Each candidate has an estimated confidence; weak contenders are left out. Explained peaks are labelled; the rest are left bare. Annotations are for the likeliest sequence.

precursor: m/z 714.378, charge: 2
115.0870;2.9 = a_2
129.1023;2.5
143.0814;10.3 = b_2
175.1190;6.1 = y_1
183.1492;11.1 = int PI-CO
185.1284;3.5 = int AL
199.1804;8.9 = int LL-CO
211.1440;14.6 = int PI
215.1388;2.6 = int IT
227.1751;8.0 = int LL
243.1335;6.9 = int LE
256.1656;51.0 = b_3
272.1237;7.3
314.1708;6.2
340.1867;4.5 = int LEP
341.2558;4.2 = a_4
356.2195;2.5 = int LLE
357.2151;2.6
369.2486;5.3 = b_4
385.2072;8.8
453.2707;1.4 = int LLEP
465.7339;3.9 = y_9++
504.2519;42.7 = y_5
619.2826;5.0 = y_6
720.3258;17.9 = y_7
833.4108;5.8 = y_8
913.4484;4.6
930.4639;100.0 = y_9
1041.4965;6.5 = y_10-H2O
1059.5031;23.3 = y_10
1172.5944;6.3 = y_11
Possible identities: {"AALLEPITDGANSR": 0.99}
Modified residues: none | Formula: C60H102N18O22 | Cleavages seen: 9 of 13 | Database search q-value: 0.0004 | Protein match: cysteine--tRNA ligase (LMXM_12_0250, E9ANV2) | Location: 157-170 | Organism: Leishmania mexicana | Order taken from the database: G10-S13

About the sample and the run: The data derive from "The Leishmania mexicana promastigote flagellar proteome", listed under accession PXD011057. Organism of origin: Leishmania mexicana MHOM/GT/2001/U1103. Cleaved with trypsin. Measurements were performed with Q Exactive as the instrument.